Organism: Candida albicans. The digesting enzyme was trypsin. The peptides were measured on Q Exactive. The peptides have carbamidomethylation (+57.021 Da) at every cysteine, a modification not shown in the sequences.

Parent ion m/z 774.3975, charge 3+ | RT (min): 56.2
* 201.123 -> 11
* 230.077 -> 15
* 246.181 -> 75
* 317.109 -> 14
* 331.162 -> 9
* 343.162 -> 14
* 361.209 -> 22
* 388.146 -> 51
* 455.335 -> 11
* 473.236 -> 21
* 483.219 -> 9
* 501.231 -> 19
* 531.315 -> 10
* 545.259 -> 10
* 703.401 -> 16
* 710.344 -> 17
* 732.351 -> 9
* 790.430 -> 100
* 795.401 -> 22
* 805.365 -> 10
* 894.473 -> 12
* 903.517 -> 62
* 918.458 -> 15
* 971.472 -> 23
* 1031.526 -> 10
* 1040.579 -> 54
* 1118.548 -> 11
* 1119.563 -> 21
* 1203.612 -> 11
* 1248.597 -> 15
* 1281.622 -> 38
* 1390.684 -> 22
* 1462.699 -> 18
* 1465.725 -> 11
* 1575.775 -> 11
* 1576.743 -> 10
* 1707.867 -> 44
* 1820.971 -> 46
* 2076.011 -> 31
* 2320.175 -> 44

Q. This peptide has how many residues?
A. 21 residues long.

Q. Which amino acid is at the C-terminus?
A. K, lysine.

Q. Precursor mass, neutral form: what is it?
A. Take the m/z, subtract 1.00728, multiply what remains by 3, and you get 2320.171 Da.

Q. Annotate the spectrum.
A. 246.181 y2, 361.209 y3, 531.315 y5, 703.401 y7, 790.430 y8, 903.517 y9, 1040.579 y10, 1465.725 y13, 1707.867 y15, 1820.971 y16, 388.146 b4, 501.231 b5, 971.472 b9, 1118.548 b10, 1281.622 b11, 2076.011 b19, 483.219 b5-H2O, 710.344 b7-H2O, 473.236 a5, 201.123 int. LS, 230.077 int. ND, 317.109 int. SND, 331.162 int. STAA, 343.162 int. NDL

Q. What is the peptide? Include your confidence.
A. ASNDLINKDFYHLSTAAVDVK
Conf.: 0.99

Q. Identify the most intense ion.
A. You are looking at y8 at m/z 790.430, which corresponds to the last 8 residues (STAAVDVK), charge 1+.